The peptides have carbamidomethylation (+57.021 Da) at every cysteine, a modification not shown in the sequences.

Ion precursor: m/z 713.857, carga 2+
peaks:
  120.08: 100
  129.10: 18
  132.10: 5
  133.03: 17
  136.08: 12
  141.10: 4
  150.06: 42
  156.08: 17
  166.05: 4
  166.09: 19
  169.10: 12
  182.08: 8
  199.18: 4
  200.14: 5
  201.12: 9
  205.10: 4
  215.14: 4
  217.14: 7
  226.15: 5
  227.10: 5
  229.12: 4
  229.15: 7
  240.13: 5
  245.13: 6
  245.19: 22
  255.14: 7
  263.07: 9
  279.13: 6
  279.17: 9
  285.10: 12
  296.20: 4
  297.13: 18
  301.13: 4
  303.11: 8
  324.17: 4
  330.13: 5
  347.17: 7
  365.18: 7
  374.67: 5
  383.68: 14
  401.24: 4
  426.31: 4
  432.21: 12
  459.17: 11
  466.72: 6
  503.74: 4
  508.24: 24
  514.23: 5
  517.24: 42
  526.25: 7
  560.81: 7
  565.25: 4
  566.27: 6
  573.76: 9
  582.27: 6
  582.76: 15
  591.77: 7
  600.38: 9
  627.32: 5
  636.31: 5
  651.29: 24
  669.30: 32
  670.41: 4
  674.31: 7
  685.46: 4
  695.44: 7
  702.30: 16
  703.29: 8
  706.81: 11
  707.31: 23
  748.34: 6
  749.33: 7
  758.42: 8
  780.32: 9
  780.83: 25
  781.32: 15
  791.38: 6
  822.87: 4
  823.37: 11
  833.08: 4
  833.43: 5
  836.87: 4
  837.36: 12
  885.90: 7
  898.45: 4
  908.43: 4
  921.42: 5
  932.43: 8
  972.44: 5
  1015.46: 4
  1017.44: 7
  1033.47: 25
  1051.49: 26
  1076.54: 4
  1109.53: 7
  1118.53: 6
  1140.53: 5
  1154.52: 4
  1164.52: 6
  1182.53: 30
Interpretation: M[Oxidation]HPSLSPPSTMIL (confidence 0.95)
Mods: oxidation on M1; Molecular formula: C62H103N15O19S2; Share of listed intensity explained: 31%; Bond coverage: 8 of 12; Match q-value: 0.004; Protein's organism: Homo sapiens
Matched peaks:
y1+: 132.10
y2+: 245.19
b2+: 285.10
b7-H2O++: 374.67
b7++: 383.68
b8++: 432.21
b9-H2O++: 466.72
PPSTM internal: 514.23
b10-H2O++: 517.24
b10++: 526.25
b5+: 582.27
b11-H2O++: 582.76
b11++: 591.77
PPSTMI internal: 627.32
b6-H2O+: 651.29
b6+: 669.30
b7-H2O+: 748.34
y7+: 758.42
b9-H2O+: 932.43
b10-H2O+: 1033.47
b10+: 1051.49
b11-CH4SO+: 1118.53
b11-H2O+: 1164.52
b11+: 1182.53

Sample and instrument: Biological source: Homo sapiens. Sample conditions: strain: HEK 293T; extract: chymotrypsin digest. enzyme=chymotrypsin. The spectra come from Q Exactive, and fragmentation was by HCD.